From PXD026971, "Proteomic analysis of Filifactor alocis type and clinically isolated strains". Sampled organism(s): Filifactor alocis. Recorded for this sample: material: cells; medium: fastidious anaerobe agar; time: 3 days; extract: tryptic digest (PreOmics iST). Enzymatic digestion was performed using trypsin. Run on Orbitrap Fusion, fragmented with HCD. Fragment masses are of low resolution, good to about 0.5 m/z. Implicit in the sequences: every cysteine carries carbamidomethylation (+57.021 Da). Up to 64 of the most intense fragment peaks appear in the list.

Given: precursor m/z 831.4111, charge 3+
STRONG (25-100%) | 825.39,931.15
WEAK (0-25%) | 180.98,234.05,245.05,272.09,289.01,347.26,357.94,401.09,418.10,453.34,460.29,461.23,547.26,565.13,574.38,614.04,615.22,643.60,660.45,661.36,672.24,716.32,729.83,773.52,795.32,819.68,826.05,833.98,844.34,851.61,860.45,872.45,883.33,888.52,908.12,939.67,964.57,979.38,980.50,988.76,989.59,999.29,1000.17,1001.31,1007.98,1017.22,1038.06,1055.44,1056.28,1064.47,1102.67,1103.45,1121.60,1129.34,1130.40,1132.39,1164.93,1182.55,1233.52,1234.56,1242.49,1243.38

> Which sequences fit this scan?
  QCEVDTRQELTDEDIISLISK | 0.99

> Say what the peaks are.
y2	234.05
b2-NH3	272.09
b2	289.01
y3	347.26
b3-NH3	401.09
b3	418.10
y4	460.29
y5	547.26
y6	660.45
y6+i	661.36
y7	773.52
precursor-H2O(3+)	825.39
b14(2+)	860.45
y8	888.52
b15-H2O(2+)	908.12
y16(2+)	931.15
y17(2+)	988.76
y18(2+)	1038.06
y19(2+)	1102.67
b9-NH3	1129.34
b9-NH3+i	1130.40
y10	1132.39
y20(2+)	1182.55
y11	1233.52
y11+i	1234.56
b10-NH3	1242.49
b10-NH3+i	1243.38

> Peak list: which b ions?
b2, b3 and b14.

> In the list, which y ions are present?
y2, y3, y4, y5, y6, y7, y8, y10, y11, y16, y17, y18, y19 and y20.

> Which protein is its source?
YqeY-like protein (HMPREF0389_00377, D6GS21), residues 35 to 55.